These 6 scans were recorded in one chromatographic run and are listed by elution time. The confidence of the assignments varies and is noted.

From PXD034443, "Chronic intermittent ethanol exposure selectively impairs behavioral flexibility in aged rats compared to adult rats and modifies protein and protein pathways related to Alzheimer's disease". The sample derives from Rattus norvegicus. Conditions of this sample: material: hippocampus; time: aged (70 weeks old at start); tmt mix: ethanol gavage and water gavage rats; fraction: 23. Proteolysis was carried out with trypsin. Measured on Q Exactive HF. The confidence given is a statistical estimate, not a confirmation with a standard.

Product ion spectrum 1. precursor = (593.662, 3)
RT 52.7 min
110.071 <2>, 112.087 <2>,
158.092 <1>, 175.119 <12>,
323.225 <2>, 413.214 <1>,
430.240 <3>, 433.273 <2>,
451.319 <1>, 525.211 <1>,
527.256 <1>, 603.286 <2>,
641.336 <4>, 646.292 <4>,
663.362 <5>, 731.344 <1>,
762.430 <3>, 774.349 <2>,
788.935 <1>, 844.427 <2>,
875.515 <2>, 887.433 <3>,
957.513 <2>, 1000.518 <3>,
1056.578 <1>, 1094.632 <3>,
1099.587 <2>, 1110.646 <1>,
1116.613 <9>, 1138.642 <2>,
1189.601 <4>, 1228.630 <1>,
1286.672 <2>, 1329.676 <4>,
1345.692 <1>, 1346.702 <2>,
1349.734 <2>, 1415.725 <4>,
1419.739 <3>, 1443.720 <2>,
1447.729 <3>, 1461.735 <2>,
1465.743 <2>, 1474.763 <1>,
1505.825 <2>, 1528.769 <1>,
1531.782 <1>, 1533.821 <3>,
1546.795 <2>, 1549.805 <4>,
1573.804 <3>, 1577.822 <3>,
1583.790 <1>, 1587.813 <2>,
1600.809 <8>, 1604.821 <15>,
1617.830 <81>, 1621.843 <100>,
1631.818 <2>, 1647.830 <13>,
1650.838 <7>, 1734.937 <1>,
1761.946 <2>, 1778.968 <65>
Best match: none found

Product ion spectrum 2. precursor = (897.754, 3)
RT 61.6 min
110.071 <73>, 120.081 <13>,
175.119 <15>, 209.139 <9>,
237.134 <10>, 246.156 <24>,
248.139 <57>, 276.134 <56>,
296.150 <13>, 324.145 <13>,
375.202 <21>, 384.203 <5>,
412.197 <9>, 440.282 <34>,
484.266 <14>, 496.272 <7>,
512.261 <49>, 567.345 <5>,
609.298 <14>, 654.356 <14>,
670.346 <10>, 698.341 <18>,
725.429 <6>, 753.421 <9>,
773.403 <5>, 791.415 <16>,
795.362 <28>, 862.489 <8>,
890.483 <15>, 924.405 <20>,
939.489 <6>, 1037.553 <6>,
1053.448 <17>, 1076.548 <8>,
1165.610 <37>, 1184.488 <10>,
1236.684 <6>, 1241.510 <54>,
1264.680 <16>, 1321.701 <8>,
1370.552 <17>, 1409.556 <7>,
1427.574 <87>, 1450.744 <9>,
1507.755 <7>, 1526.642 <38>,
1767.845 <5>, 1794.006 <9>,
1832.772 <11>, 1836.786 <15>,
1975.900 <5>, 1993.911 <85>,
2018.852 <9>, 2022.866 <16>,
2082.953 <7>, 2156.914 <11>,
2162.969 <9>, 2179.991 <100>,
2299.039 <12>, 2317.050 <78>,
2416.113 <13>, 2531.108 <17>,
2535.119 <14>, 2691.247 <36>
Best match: (tmtpro)-AFVH(cam)WYVGEGMEEGEFSEAR, 70%
Assigned peaks:
175.119: y1+
246.156: y2+
375.202: y3+
609.298: y5+
795.362: y7+
924.405: y8+
1053.448: y9+
1184.488: y10+
1241.510: y11+
1370.552: y12+
1427.574: y13+
1526.642: y14+
1165.610: b6+
1264.680: b7+
1321.701: b8+
1450.744: b9+
1507.755: b10+
1767.845: b12+
2082.953: b15+
2317.050: b17+
296.150: y5-H2O++
1409.556: y13-H2O+
2299.039: b17-H2O+
1236.684: a7+
2691.247: prec+
110.071: immonium H
120.081: immonium F

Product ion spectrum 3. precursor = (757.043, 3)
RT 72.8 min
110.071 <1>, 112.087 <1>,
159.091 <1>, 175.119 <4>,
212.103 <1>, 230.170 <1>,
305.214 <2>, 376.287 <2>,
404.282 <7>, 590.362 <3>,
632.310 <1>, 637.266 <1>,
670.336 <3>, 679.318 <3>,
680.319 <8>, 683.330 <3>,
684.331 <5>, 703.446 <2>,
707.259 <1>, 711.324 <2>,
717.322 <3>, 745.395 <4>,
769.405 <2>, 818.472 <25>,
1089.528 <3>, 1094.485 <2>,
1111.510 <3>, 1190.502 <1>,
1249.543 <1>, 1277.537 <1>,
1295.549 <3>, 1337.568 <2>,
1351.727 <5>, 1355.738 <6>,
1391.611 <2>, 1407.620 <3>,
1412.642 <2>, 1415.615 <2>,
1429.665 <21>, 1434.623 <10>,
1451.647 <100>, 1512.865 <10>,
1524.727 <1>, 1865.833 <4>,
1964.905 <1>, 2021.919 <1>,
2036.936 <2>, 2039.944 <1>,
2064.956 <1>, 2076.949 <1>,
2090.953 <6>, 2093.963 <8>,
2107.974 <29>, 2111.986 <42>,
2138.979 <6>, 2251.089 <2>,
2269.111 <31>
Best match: (tmtpro)-VWLDPNETNEIANANSR with a sodium ion in place of a proton (+21.982 Da); the site is not settled, 90%
Assigned peaks:
175.119: y1+
632.310: y6+
745.395: y7+
1089.528: y10+
1451.647: y13+
1865.833: y16+
404.282: b1+
590.362: b2+
703.446: b3+
818.472: b4+
1524.727: b10+
1337.568: y12-NH3+
1434.623: y13-NH3+
717.322: y13-H2O++
376.287: a1+
2269.111: prec+
212.103: int PN
707.259: int PNE(na)TNE
112.087: immonium R-NH3
159.091: immonium W
305.214: intact tag

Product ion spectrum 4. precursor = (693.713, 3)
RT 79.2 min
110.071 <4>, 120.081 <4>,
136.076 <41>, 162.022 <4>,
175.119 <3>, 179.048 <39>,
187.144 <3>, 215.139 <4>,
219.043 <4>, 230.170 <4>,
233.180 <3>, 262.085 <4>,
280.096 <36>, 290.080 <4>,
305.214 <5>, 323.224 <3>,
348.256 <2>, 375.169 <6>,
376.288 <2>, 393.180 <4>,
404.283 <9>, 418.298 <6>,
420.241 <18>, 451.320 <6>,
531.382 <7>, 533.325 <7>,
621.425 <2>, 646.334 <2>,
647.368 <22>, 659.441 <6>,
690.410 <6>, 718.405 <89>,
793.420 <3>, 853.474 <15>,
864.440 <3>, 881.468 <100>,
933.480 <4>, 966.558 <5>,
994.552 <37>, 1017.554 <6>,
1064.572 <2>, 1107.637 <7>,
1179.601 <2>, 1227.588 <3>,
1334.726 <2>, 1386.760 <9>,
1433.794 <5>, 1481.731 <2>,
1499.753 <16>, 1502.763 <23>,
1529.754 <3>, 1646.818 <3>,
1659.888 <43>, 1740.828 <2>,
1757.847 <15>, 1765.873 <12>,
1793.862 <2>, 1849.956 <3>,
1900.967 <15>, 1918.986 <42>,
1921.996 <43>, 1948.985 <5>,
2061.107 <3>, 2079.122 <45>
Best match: not identified

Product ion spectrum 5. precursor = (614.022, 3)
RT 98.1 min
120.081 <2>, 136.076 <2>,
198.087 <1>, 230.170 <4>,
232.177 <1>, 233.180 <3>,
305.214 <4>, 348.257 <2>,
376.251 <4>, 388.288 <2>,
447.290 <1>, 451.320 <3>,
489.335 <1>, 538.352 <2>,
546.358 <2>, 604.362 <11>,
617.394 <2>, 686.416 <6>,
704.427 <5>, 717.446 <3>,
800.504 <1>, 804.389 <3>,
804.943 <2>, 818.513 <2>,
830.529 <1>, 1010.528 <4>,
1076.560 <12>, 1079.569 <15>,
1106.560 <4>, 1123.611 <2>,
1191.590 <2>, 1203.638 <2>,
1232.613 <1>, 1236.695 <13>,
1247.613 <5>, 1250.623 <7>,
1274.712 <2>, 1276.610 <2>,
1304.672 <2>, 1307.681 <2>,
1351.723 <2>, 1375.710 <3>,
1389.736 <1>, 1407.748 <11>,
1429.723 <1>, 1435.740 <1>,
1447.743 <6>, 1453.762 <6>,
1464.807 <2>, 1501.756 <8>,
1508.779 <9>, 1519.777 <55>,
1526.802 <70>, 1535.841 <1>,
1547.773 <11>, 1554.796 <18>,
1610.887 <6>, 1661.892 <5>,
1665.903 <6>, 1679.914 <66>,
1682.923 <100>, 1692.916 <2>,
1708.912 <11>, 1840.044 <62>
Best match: not identified

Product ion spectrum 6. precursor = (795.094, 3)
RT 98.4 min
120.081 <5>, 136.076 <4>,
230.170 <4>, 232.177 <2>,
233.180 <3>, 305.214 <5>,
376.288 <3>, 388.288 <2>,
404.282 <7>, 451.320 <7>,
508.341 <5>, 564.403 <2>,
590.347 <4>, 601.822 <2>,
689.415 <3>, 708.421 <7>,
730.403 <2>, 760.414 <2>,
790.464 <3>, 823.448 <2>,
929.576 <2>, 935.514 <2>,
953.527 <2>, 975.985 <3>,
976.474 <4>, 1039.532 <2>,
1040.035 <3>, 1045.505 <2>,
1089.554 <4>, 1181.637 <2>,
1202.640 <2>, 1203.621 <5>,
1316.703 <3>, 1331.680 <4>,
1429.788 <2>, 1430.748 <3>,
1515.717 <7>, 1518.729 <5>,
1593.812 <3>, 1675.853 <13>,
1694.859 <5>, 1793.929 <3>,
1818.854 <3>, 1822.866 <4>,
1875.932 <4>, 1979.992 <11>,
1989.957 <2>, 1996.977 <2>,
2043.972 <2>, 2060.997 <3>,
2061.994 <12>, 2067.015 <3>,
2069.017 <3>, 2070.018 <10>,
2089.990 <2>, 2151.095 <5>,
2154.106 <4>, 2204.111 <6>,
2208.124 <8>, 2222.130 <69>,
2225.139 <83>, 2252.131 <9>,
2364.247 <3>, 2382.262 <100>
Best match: (tmtpro)-VGEVTYVELLMDAEGK(tmtpro) with a sodium ion in place of a proton (+21.982 Da); the site is not settled, 90%
Assigned peaks:
451.320: y1+
508.341: y2+
708.421: y4+
976.474: y6+
1089.554: y7+
1202.640: y8+
601.822: y8++
1331.680: y9+
1430.748: y10+
1593.812: y11+
1694.859: y12+
1793.929: y13+
1979.992: y15+
404.282: b1+
590.347: b3+
689.415: b4+
790.464: b5+
953.527: b6+
1181.637: b8+
1675.853: b12+
1875.932: b14+
935.514: b6-H2O+
376.288: a1+
136.076: immonium Y
305.214: intact tag